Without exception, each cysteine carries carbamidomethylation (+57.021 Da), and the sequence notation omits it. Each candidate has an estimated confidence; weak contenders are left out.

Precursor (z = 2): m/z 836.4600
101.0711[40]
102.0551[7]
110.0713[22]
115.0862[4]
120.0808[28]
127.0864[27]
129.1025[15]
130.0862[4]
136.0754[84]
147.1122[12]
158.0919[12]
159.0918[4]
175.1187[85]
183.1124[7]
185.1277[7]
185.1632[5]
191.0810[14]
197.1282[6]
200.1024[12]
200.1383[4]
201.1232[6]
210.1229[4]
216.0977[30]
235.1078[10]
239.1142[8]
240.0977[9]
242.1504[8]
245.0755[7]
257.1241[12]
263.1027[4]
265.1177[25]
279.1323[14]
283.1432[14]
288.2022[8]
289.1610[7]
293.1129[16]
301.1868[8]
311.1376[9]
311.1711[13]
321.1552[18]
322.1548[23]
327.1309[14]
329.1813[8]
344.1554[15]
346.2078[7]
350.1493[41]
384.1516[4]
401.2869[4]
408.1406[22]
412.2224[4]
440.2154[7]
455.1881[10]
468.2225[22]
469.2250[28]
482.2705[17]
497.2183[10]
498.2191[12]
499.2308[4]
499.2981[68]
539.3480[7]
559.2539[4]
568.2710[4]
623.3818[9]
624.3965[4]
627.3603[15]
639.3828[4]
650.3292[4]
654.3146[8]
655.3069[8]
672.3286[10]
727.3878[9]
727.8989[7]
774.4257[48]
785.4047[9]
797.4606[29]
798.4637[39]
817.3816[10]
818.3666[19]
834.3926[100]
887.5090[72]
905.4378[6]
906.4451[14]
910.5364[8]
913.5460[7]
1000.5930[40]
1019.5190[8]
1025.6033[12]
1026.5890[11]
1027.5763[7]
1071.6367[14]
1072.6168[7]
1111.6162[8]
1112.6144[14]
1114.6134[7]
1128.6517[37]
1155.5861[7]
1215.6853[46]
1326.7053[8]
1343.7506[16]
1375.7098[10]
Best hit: ISQQSGAIIFQPINR
Estimated probability: 99%
Mods: none | Calculated mass: 1670.9104 Da | Matched intensity: 42% | Taxon: Homo sapiens
Labelled peaks:
y1 175.1187
y2 289.1610
y4 499.2981
y5 627.3603
y6 774.4257
y7 887.5090
y8 1000.5930
y9 1071.6367
y10 1128.6517
y11 1215.6853
y12 1343.7506
b2 201.1232
b3 329.1813
b7 672.3286
y1-NH3 158.0919
y4-NH3 482.2705
y10-NH3 1111.6162
y12-NH3 1326.7053
b2-H2O 183.1124
b3-H2O 311.1711
b4-NH3 440.2154
b7-H2O 654.3146
b7-NH3 655.3069
a3 301.1868
internal SGA 216.0977
internal GAI 242.1504
internal SQQ 344.1554
Imm-Q 101.0711
Imm-F 120.0808

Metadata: Organism: Homo sapiens. Conditions of this sample: run type: fraction series; strain: MHCC97H; material: cells; health: hepatocellular carcinoma; method: Q Exactive, data-dependent LC-MS/MS. The peptide ions were fragmented by HCD.